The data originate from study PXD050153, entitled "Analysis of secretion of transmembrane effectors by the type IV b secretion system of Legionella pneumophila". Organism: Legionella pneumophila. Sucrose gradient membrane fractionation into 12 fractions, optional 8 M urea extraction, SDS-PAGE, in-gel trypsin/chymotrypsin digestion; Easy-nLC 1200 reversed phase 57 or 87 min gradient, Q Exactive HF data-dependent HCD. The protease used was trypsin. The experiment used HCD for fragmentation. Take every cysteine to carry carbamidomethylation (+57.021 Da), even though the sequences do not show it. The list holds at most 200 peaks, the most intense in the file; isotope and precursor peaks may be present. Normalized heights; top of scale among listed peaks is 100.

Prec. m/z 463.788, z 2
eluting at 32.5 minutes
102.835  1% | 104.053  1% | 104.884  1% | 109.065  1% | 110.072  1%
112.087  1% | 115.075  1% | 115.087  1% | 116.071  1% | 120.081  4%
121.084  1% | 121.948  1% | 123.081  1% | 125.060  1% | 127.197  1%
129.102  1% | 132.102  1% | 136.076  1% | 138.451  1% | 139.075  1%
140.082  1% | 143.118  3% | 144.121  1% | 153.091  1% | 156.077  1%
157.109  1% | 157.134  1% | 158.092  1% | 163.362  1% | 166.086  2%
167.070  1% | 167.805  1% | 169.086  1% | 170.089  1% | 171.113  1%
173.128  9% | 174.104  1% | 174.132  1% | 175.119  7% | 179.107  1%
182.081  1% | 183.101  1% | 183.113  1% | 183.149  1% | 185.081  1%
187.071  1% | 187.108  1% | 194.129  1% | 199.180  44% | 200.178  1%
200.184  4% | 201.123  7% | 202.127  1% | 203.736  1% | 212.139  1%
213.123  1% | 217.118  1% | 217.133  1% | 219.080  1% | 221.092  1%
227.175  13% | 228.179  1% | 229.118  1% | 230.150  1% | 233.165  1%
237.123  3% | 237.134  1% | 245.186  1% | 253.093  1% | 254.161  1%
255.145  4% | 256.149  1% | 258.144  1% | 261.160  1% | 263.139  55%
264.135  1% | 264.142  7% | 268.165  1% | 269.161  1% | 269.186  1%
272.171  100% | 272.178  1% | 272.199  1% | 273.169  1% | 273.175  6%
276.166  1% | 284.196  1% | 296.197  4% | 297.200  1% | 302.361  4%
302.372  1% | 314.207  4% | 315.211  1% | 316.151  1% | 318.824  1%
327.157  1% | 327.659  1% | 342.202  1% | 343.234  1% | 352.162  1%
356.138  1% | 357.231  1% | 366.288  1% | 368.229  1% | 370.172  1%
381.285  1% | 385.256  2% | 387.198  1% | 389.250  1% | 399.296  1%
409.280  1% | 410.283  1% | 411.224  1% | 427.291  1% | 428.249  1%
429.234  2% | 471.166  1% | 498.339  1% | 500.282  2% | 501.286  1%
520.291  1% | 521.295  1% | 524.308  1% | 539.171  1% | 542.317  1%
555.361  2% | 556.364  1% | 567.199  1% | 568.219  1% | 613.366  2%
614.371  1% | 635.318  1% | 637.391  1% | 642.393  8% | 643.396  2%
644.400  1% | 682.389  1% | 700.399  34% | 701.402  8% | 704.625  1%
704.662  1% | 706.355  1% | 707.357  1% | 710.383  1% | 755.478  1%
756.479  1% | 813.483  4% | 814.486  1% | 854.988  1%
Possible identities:
1. IISLLDPR	confident
Theoretical neutral mass: 925.5597 Da
Backbone bonds with an ion: 7 of 7
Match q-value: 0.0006
Observed mass: 925.561 Da
Order not shown by the fragments: none
What each peak is:
112.087	immonium R-NH3
157.109	y1-H2O
158.092	y1-NH3
173.128	int(IS-CO)
174.132	int(IS-CO) isotope
175.119	y1
183.113	int(IS-H2O)
199.180	a2
200.184	a2 isotope
201.123	int(IS)
202.127	int(IS) isotope
227.175	b2
228.179	b2 isotope
229.118	int(LD)
254.161	y2-H2O
255.145	y2-NH3
256.149	y2-NH3 isotope
272.171	y2
296.197	b3-H2O
297.200	b3-H2O isotope
314.207	b3
315.211	b3 isotope
342.202	int(LLD)
370.172	y3-NH3
387.198	y3
399.296	a4
409.280	b4-H2O
410.283	b4-H2O isotope
427.291	b4
429.234	int(SLLD)
500.282	y4
501.286	y4 isotope
613.366	y5
614.371	y5 isotope
637.391	b6-H2O
682.389	y6-H2O
700.399	y6
701.402	y6 isotope
813.483	y7
814.486	y7 isotope